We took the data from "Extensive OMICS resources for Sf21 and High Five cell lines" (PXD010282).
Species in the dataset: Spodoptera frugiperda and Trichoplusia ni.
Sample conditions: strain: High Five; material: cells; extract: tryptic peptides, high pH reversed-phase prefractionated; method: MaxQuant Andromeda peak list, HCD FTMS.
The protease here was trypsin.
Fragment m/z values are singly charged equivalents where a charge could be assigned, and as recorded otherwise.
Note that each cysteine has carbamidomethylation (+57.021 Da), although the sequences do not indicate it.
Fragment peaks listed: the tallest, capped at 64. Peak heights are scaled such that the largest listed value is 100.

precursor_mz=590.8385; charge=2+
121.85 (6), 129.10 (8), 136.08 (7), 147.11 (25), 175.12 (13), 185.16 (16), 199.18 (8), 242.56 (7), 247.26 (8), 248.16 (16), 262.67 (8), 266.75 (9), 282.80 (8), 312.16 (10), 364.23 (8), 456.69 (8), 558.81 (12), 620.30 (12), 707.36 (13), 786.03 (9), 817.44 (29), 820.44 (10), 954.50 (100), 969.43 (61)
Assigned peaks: 147.11 = y1 | 248.16 = y2 | 817.44 = y7 | 954.50 = y8 | 364.23 = b3 | 820.44 = b7 | 129.10 = y1-H2O | 199.18 = a2
Best candidate: LLHNDVQITK (confidence 0.99)
Share of listed intensity explained: 50%
Backbone bonds with an ion: 5 of 9
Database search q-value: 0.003
Taxon: Trichoplusia ni
Order taken from the database: N4-Q7